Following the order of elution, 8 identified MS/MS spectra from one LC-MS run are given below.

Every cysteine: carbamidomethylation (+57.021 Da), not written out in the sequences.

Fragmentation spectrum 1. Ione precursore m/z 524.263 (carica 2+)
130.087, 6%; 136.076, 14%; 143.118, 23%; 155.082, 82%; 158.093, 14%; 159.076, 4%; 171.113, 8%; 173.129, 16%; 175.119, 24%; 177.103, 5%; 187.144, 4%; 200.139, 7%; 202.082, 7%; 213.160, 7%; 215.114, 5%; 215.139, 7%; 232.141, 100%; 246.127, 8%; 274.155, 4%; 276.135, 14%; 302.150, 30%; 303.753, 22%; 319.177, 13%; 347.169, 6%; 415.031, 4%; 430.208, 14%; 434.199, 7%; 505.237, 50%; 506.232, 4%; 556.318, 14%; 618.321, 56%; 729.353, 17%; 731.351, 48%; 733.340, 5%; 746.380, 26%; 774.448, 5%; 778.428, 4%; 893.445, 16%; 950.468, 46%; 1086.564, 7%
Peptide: PGFQLASDGR (prob. 0.90)
PTMs: none | Formula: C45H70N14O15 | Share of listed intensity explained: 68% | Order not fixed by the main ion series: none
Annotation: 155.082 b2, 158.093 y1-NH3, 159.076 AS internal, 175.119 y1, 215.114 y2-NH3, 232.141 y2, 274.155 a3, 276.135 FQ internal, 302.150 b3, 347.169 y3, 430.208 b4, 434.199 y4, 505.237 y5, 618.321 y6, 729.353 y7-NH3, 746.380 y7, 893.445 y8, 950.468 y9

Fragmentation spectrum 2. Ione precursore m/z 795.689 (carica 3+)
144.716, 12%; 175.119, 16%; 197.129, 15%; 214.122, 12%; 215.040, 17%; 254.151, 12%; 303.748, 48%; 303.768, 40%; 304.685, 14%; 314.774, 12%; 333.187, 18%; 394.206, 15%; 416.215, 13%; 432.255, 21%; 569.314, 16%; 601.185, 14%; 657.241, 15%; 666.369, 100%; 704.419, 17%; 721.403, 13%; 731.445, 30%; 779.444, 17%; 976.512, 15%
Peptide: QQSGCNPVTGQCECLPHVTGR (prob. 0.90)
PTMs: only the fixed ones | Formula: C94H153N33O34S3 | Share of listed intensity explained: 43% | Species: Equus caballus | Order not fixed by the main ion series: Q1-C14, T19-G20
Annotation: 175.119 y1, 197.129 PV internal, 333.187 y3, 432.255 y4, 569.314 y5, 657.241 b6-H2O, 666.369 y6, 779.444 y7

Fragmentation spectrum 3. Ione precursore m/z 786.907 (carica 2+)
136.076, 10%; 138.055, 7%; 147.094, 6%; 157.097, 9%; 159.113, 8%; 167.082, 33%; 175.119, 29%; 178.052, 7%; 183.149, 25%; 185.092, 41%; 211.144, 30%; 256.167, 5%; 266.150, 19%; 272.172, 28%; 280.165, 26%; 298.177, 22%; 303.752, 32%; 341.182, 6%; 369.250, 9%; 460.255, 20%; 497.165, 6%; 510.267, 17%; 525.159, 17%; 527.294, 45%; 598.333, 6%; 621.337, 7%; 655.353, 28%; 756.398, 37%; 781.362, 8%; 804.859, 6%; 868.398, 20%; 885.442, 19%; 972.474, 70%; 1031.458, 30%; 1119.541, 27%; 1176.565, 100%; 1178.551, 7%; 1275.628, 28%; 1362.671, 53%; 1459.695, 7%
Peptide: LPSVGFSETGAPGPTR (prob. 0.99)
PTMs: none | Formula: C69H109N19O23 | Share of listed intensity explained: 72% | Species: Equus caballus | Order not fixed by the main ion series: L1-P2, P12-T15
Annotation: 157.097 VG internal, 167.082 PS-H2O internal, 175.119 y1, 183.149 a2, 185.092 PS internal, 211.144 b2, 280.165 b3-H2O, 298.177 b3, 341.182 PSVG internal, 510.267 y5-NH3, 527.294 y5, 598.333 y6, 655.353 y7, 756.398 y8, 885.442 y9, 972.474 y10, 1119.541 y11, 1176.565 y12, 1275.628 y13, 1362.671 y14

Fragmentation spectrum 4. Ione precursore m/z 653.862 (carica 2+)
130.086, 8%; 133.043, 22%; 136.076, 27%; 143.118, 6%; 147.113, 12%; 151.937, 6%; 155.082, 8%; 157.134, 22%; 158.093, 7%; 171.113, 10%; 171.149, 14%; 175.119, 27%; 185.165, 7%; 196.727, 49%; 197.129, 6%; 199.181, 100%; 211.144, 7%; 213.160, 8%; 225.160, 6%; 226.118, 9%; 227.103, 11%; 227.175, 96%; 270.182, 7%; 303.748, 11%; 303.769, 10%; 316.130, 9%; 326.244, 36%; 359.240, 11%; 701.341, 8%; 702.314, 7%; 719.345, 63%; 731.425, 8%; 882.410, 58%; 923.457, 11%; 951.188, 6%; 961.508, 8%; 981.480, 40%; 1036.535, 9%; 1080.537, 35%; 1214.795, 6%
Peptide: LIVHQRM[Oxidation]HTR (prob. 0.90)
PTMs: oxidation on M7 | Formula: C55H95N21O14S | Share of listed intensity explained: 44% | Order not fixed by the main ion series: H4-T9
Annotation: 158.093 y1-NH3, 175.119 y1, 185.165 IV-CO internal, 199.181 a2, 213.160 IV internal, 227.175 b2, 326.244 b3, 981.480 y7, 1080.537 y8

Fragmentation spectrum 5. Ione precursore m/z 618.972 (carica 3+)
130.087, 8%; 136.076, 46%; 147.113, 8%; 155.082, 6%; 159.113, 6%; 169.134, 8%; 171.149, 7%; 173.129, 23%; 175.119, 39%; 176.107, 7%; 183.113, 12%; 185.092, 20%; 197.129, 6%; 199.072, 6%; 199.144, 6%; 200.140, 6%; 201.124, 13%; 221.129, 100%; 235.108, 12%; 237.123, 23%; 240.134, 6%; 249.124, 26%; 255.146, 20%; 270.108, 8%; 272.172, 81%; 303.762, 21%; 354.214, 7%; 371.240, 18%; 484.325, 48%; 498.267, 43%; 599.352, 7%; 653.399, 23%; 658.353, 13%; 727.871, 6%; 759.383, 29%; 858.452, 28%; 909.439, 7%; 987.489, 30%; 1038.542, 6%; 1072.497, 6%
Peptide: [Acetyl]-AATDLERFPNAEPEPR (prob. 0.90)
PTMs: acetylation on the N-terminus | Formula: C80H123N23O28 | Share of listed intensity explained: 27% | Species: Equus caballus | Order not fixed by the main ion series: A1-A2, T3-D4, L5-F8, P9-E12, P13-E14
Annotation: 175.119 y1, 185.092 b2, 255.146 y2-NH3, 272.172 y2, 498.267 y4, 727.871 y12^2, 909.439 y8
Probably co-isolated: TFEVCDLPVR, 2+, precursor 618.31. Ions: 249.124 b2, 371.240 y3, 484.325 y4, 599.352 y5, 759.383 y6, 858.452 y7, 987.489 y8

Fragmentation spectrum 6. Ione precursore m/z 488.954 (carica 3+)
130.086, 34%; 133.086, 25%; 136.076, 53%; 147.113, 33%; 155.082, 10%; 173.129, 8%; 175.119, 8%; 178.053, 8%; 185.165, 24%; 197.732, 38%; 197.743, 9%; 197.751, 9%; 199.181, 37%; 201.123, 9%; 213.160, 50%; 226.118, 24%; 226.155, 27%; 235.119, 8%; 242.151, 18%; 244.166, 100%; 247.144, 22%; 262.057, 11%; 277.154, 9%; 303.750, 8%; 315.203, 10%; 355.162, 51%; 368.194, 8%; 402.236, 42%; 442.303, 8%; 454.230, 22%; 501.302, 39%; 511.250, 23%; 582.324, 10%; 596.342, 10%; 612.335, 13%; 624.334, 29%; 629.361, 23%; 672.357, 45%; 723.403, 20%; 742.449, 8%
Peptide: LPGAEVGVLQVSAPK (prob. 0.99)
PTMs: none | Formula: C66H113N17O20 | Share of listed intensity explained: 56% | Species: Equus caballus | Order not fixed by the main ion series: L1-G7
Annotation: 130.086 y1-NH3, 147.113 y1, 226.118 PGA internal, 226.155 y2-H2O, 242.151 y5-H2O^2, 244.166 y2, 315.203 y3, 355.162 PGAE internal, 402.236 y4, 454.230 PGAEV internal, 501.302 y5, 511.250 PGAEVG internal, 596.342 a7, 612.335 y6-NH3, 624.334 b7, 629.361 y6, 723.403 b8, 742.449 y7

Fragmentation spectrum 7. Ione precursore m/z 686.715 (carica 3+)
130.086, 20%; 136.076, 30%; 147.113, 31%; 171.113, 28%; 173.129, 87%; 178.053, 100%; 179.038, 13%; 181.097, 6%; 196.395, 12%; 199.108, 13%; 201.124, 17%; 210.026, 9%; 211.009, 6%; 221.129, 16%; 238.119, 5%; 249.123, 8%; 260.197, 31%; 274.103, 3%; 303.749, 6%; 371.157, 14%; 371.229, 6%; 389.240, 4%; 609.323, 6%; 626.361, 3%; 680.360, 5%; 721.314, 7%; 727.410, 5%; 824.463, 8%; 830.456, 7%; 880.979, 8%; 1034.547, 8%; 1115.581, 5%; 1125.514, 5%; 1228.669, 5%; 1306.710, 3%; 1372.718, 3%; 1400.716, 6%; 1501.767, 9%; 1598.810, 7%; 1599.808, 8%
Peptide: TVPTGDLALRPGTVAGYEIK (prob. 0.90)
PTMs: none | Formula: C92H152N24O29 | Share of listed intensity explained: 56% | Species: Equus caballus | Order not fixed by the main ion series: T1-V2, G5-R10, P11-V14, G16-Y17
Annotation: 130.086 y1-NH3, 136.076 imm. Y, 147.113 y1, 171.113 VA internal, 173.129 a2, 181.097 PT-H2O internal, 199.108 PT internal, 201.124 b2, 260.197 y2, 274.103 TGD internal, 371.157 PTGD internal, 371.229 y3-H2O, 389.240 y3, 609.323 y5, 680.360 y6, 830.456 y16^2, 880.979 y17^2, 1034.547 y10

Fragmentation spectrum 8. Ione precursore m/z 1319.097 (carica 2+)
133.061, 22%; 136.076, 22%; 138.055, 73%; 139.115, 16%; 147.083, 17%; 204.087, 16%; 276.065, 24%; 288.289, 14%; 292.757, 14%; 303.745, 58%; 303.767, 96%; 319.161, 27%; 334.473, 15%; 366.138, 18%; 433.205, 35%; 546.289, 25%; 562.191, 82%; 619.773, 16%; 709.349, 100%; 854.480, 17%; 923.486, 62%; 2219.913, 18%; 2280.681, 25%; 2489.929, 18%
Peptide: DCSQAMLNGDTTSGLYTIYLNGDK (prob. 0.90)
PTMs: only the fixed ones | Formula: C110H173N29O42S2 | Share of listed intensity explained: 46% | Species: Equus caballus | Order not fixed by the main ion series: D1-C2, S3-A5, M6-Y16, T17-I18, G22-K24
Annotation: 136.076 imm. Y, 276.065 b2, 319.161 y3, 433.205 y4, 546.289 y5, 562.191 b5, 709.349 y6, 923.486 y8

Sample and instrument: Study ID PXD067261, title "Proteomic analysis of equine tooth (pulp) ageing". Biological source: Equus caballus. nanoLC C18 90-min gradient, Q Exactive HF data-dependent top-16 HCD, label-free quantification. Sample conditions: material: dental pulp of cheek tooth; extract: guanidine hydrochloride extract. The protease used was trypsin. The mass spectrometer was Q Exactive HF.